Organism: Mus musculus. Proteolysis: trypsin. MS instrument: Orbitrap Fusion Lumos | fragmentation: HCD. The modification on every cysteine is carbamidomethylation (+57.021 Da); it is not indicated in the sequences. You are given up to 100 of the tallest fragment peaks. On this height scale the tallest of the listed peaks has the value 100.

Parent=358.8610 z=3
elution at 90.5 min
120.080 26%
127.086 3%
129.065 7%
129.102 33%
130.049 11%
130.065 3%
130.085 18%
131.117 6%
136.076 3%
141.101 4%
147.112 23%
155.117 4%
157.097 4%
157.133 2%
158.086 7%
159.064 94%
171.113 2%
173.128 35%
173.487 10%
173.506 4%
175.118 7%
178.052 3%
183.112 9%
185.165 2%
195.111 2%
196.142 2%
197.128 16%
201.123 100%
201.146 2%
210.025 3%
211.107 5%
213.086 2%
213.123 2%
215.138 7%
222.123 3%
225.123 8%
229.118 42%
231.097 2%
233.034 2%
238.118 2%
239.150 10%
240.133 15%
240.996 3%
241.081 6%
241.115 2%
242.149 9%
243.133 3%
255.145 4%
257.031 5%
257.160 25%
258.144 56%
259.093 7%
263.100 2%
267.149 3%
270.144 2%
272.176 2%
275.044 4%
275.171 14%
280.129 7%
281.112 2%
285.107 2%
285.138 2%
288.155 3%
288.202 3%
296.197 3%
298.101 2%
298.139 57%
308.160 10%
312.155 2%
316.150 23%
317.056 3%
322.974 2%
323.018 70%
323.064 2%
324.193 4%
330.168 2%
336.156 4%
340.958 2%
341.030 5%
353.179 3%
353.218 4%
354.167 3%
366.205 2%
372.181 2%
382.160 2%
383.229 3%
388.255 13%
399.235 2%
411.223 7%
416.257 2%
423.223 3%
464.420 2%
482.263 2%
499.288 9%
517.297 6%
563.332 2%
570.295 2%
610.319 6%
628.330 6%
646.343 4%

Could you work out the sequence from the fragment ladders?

The precursor is at m/z 358.8610, its charge is 3+, and its neutral mass is 1073.561 Da.

y ions in order from the C-terminus, measured from water plus a proton (19.018):
y1 147.112: +128.094 = K
y2 275.171: +128.059 = Q
y3 388.255: +113.084 = L/I
y4 517.297: +129.042 = E
y5 646.343: +129.046 = E
Subtracting the last y ion from MH+: 428.23 = a gap, not read here

b series | from N-terminus | start H+ (1.007):
b2 229.118: +228.111 = tentatively D + L/I, or E + V, or M + P, order unknown
b3 316.150: +87.032 = S

Joining the ladders at b 316.150 and y 646.343: 113.08 = L/I

From these steps alone: <228.111>SLEELQK. Mass does not tell L from I, so L stands for either.

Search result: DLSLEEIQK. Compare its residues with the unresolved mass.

Gap 228.111 -> DL (228.111)
Peptide mass: 1073.560 Da (calculated).

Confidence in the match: 0.99
Assigned peaks:
129.102,y(1)-H2O
130.085,y(1)-NH3
147.112,y(1)
201.123,a(2)
211.107,b(2)-H2O
229.118,b(2)
257.160,y(2)-H2O
258.144,y(2)-NH3
275.171,y(2)
288.155,a(3)
298.139,b(3)-H2O
312.155,internal SLE-H2O
316.150,b(3)
330.168,internal SLE
388.255,y(3)
411.223,b(4)-H2O
499.288,y(4)-H2O
517.297,y(4)
628.330,y(5)-H2O
646.343,y(5)